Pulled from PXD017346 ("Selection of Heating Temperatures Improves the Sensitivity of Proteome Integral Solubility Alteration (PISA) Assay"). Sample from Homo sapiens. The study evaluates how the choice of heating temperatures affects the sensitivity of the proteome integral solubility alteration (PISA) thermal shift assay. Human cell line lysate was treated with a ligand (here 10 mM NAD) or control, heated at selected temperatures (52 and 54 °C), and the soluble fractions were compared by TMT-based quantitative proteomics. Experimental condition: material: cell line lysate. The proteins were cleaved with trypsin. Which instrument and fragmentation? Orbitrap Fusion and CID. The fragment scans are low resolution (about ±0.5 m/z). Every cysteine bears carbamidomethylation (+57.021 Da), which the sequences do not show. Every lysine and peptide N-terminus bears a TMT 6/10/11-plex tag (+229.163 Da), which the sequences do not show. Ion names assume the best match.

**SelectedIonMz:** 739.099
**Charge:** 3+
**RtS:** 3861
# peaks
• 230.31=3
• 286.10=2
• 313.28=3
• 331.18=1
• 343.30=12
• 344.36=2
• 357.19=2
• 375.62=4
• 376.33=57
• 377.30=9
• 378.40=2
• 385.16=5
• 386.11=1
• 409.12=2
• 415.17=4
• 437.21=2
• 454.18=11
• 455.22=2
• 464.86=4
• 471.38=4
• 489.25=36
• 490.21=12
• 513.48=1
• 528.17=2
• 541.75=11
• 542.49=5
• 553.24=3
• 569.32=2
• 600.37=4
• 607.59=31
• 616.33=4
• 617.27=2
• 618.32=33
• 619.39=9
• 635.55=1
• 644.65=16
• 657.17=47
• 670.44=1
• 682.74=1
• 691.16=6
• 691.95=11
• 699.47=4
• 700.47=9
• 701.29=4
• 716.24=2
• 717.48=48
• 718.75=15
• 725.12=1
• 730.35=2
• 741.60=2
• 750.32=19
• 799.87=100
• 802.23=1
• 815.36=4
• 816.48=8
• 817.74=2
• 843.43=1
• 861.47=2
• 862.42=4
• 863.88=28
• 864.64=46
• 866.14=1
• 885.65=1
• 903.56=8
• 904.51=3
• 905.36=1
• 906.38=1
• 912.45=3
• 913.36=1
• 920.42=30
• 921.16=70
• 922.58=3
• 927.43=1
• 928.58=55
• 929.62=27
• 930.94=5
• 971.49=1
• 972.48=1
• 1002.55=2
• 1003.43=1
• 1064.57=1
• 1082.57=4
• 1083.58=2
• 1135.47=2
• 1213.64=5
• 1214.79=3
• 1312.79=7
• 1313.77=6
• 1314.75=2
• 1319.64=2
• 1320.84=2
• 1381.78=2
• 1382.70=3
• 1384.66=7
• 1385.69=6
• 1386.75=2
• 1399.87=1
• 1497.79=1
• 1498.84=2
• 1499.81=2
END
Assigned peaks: {"376.33": "y1+ +K", "489.25": "y2+ +L", "618.32": "y3+ +E", "717.48": "y4+ +V", "816.48": "y5+ +V", "903.56": "y6+ +S", "644.65": "y10++", "343.30": "b1+ +L", "815.36": "b5+", "928.58": "b6+ +I", "1082.57": "b8+ +PG", "541.75": "b8++", "1213.64": "b9+ +M", "607.59": "b9++", "1312.79": "b10+ +V", "657.17": "b10++", "1498.84": "b12+ +SV", "750.32": "b12++", "799.87": "b13++ +V", "863.88": "b14++ +E", "920.42": "b15++ +L", "471.38": "y2-H2O+", "600.37": "y3-H2O+", "699.47": "y4-H2O+", "1381.78": "b11-H2O+", "377.30": "y1+ isotope", "490.21": "y2+ isotope", "619.39": "y3+ isotope", "904.51": "y6+ isotope", "929.62": "b6+ isotope", "1083.58": "b8+ isotope", "1214.79": "b9+ isotope", "1313.77": "b10+ isotope", "1499.81": "b12+ isotope"}
Sequence: LPPYDIPGMVSVVELK (secure, 99%)
Molecular formula: C98[13C]8H173N19[15N]2O27S
Explained intensity: 68%
Bonds covered: 11 of 15
Protein match: Nuclear pore complex protein Nup160 (NUP160, Q12769)
Residues: 243-258
Taxon: Homo sapiens
Observed mass: 2214.275 Da
Stretches of unproven order: P2-D5, P7-G8